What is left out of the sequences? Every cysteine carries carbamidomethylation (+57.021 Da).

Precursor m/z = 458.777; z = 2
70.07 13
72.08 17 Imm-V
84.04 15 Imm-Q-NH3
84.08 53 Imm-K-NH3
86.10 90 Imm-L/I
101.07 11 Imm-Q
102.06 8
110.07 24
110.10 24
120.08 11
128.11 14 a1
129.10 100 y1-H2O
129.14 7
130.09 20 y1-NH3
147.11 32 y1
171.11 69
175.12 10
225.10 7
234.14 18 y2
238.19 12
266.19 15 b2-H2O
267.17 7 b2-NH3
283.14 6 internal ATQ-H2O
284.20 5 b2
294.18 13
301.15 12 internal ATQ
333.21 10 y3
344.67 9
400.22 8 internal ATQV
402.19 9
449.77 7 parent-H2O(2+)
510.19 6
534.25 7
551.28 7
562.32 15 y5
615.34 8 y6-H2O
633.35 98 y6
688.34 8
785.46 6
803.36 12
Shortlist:
#1 (ac)-LKATQVSK 80%
#2 LK(ac)ATQVSK 5%
#3 other 15%
The fragments leave the site open.

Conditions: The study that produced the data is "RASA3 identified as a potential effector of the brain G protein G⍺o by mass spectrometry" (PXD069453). The sample originates from Mus musculus. The study asks whether activated Gαo directly binds effector proteins in the brain. Gαo complexes were immunopurified from mouse brain lysates pretreated with GDP or GTPγS, with control IgG immunoprecipitations as negative controls, in triplicate, and analysed by LC-MS/MS to find proteins enriched with active Gαo. The proteins underwent trypsin digestion. The peptides were measured on Q Exactive Plus.